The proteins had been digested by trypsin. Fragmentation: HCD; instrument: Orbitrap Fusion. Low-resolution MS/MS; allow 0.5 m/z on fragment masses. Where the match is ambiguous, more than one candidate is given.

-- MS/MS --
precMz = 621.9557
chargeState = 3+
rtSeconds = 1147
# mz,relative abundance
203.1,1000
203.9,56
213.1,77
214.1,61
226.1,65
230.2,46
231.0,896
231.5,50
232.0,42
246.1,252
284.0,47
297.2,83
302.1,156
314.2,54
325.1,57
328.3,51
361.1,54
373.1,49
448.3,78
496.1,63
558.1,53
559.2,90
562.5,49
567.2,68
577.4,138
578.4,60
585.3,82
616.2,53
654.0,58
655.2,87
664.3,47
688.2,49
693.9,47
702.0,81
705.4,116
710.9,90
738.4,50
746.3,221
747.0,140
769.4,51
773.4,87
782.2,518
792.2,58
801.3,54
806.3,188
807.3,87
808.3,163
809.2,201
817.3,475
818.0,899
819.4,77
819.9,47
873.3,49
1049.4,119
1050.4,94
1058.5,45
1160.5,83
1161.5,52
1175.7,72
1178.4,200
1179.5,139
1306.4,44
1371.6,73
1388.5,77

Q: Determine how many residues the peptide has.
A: 17 residues long.

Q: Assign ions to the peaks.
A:
a2: 203.1
b2-H2O: 213.1
b2: 231.0
y2: 246.1
b3: 302.1
y3: 361.1
b4: 373.1
y4: 448.3
b6: 558.1
y5-H2O: 559.2
y5: 577.4
y5 isotope: 578.4
y11++: 654.0
y6-NH3: 688.2
y12-H2O++: 702.0
y6: 705.4
y12++: 710.9
y13++: 746.3
y14++: 782.2
y7: 806.3
y7 isotope: 807.3
y15-H2O++: 808.3
y15++: 817.3
y9: 1049.4
y9 isotope: 1050.4
b10: 1058.5
y10-H2O: 1160.5
y10: 1178.4
y10 isotope: 1179.5
y11: 1306.4

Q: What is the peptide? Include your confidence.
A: TEAAANKENETQESDVK [0.99]

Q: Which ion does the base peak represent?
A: The peak at m/z 203.1 is assigned to a2, which represents the first 2 residues (TE), charge 1+, minus CO.

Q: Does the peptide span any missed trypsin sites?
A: 1, after K7.

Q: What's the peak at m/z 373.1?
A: It is b4 at m/z 373.1: the first 4 residues (TEAA), charge 1+.